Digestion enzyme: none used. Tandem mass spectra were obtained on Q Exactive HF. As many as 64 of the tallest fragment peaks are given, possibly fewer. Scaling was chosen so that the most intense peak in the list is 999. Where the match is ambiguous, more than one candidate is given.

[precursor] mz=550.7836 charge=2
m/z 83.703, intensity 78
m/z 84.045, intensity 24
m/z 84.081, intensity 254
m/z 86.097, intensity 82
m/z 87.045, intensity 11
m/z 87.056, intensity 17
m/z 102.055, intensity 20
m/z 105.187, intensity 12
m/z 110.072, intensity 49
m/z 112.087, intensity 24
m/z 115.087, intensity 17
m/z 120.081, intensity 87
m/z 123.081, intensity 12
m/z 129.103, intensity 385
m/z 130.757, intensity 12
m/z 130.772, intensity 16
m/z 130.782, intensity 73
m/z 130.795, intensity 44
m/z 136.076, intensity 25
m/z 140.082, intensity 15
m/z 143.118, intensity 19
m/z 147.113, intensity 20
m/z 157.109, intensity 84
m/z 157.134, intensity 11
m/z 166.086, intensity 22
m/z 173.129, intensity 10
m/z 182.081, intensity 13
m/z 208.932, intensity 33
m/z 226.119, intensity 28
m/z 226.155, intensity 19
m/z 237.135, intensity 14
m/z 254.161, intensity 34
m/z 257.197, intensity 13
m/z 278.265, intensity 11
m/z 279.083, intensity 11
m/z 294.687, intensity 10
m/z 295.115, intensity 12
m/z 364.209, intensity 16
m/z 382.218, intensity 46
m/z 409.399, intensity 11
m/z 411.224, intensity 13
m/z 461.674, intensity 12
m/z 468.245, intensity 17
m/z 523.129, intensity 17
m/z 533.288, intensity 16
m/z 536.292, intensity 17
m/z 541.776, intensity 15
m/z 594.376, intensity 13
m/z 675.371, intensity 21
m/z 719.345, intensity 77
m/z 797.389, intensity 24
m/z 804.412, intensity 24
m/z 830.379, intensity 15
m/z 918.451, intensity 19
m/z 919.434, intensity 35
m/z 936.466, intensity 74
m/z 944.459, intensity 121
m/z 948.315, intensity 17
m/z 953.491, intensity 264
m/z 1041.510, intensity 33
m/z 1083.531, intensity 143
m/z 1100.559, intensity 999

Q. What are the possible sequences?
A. RPQPGRENF (very high, 99%)

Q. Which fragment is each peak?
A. [(166.086, "y1"), (719.345, "y6"), (944.459, "y8"), (254.161, "b2"), (382.218, "b3"), (536.292, "b5"), (411.224, "b7^2"), (468.245, "b8^2"), (830.379, "y7-NH3"), (237.135, "b2-NH3"), (364.209, "b3-H2O"), (675.371, "b6-NH3"), (804.412, "b7-NH3"), (918.451, "b8-NH3"), (541.776, "p-H2O^2"), (1100.559, "p"), (84.045, "immonium E-H2O"), (87.056, "immonium N"), (102.055, "immonium E"), (112.087, "immonium R-NH3"), (120.081, "immonium F")]